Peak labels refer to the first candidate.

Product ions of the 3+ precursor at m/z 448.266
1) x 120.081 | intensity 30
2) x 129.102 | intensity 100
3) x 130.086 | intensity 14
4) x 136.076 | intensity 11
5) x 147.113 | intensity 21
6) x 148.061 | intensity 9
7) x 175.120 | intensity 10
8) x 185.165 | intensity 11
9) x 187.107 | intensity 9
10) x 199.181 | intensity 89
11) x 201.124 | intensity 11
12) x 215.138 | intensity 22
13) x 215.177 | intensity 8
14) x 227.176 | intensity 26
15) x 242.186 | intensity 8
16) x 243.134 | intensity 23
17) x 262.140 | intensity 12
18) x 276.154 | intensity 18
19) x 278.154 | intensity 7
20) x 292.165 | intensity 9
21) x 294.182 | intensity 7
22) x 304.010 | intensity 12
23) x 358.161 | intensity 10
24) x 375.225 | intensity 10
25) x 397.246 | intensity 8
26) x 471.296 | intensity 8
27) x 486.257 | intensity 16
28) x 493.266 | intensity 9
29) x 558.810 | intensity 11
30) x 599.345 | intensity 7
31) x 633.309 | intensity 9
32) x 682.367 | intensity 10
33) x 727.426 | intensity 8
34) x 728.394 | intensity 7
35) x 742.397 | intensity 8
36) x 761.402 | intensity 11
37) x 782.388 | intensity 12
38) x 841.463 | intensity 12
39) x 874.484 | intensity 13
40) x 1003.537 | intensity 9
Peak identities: 148.061 [y_1]; 199.181 [a_2]; 227.176 [b_2]; 276.154 [y_2]; 358.161 [int EEV]; 375.225 [y_3]; 486.257 [y_4-H2O]; 493.266 [y_8-H2O++]; 558.810 [y_9++]; 633.309 [y_5]; 761.402 [y_6]; 874.484 [y_7]; 1003.537 [y_8]
Proposed peptides: {"LLLEIKEEVKE": "near certain, 99%"}
Elemental formula: C61H107N13O20
Theoretical neutral mass: 1341.7755 Da
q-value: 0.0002
Protein match: Type VI secretion protein, VC_A0107 family (HCBAA847_1598, A0AAI8MNF5)
Organism: Helicobacter cinaedi
Neutral mass: 1341.776 Da
Residues whose order the peaks leave open: none

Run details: The sample analysed here came from Helicobacter cinaedi CCUG 18818 = ATCC BAA-847. Sample conditions: strain: ATCC BAA-847. Protein cleavage by trypsin. The measurements were made on Q Exactive HF.